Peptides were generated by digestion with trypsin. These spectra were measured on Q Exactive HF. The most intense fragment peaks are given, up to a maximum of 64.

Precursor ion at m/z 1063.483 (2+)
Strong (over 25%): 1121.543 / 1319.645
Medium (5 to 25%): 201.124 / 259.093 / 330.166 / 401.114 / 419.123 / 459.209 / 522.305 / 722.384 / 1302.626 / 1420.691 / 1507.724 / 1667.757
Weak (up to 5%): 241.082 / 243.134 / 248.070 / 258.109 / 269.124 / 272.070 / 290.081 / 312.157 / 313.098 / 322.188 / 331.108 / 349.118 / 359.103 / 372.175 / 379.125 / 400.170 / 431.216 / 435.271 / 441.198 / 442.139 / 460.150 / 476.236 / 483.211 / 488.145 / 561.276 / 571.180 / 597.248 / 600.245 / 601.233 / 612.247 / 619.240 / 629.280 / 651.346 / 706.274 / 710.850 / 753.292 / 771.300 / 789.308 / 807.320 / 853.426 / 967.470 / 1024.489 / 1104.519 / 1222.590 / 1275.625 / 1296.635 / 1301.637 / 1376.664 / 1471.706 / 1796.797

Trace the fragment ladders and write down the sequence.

Precursor record: m/z 1063.483 | charge 2+ | neutral mass 2124.951 Da.

Take water plus a proton (19.018) as the start and read the y series from the C-terminus:
y2 322.188: +303.170 = a gap (could be F + R, in either order)
y3 435.271: +113.083 = L/I
y4 522.305: +87.034 = S
y5 651.346: +129.041 = E
y6 722.384: +71.038 = A
y7 853.426: +131.042 = M
y8 967.470: +114.044 = N
y9 1024.489: +57.019 = G
y10 1121.543: +97.054 = P
y11 1222.590: +101.047 = T
y12 1319.645: +97.055 = P
y13 1420.691: +101.046 = T
y14 1507.724: +87.033 = S
y15 1667.757: +160.033 = C(+57.02)
y16 1796.797: +129.040 = E
Last y ion to MH+: 329.16 = an unresolved gap

b-ion ladder, read starting at the N-terminus, from a single proton (1.007):
b2 201.124: +200.117 = a gap (could be L/I + S, or T + V, in either order)
b3 330.166: +129.042 = E
b4 459.209: +129.043 = E
b5 619.240: +160.031 = C(+57.02)
b6 706.274: +87.034 = S
b7 807.320: +101.046 = T

Result: [200.117 Da]EEC[Carbamidomethyl]STPTPGNMAESL[303.170 Da], incomplete where a mass is shown. L = Leu or Ile.

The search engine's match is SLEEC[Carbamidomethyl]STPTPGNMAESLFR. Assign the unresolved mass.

SL accounts for the 200.117 gap (calc. 200.116).
FR accounts for the 303.170 gap (calc. 303.170).
Its calculated mass is 2124.946 Da, and the precursor gives 2124.951.

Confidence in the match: 99%
Peak assignments: b2 (201.124), internal EE-H2O (241.082), internal LE (243.134), internal C[Carbamidomethyl]S (248.070), internal EE (259.093), internal PGN (269.124), internal EC[Carbamidomethyl]-H2O (272.070), internal EC[Carbamidomethyl] (290.081), b3-H2O (312.157), y2 (322.188), b3 (330.166), internal C[Carbamidomethyl]ST-H2O (331.108), internal C[Carbamidomethyl]ST (349.118), internal LEE (372.175), internal EEC[Carbamidomethyl]-H2O (401.114), internal EEC[Carbamidomethyl] (419.123), a4 (431.216), y3 (435.271), b4-H2O (441.198), b4 (459.209), y4 (522.305), y10(2+) (561.276), internal PGNMAE (600.245), b5-H2O (601.233), b5 (619.240), y5 (651.346), b6 (706.274), y13(2+) (710.850), y6 (722.384), b7-H2O (789.308), b7 (807.320), y7 (853.426), y8 (967.470), y9 (1024.489), y10-NH3 (1104.519), y10 (1121.543), y11 (1222.590), y12-H2O (1301.637), y12-NH3 (1302.626), y12 (1319.645), y13 (1420.691), y14 (1507.724), y15 (1667.757), y16 (1796.797)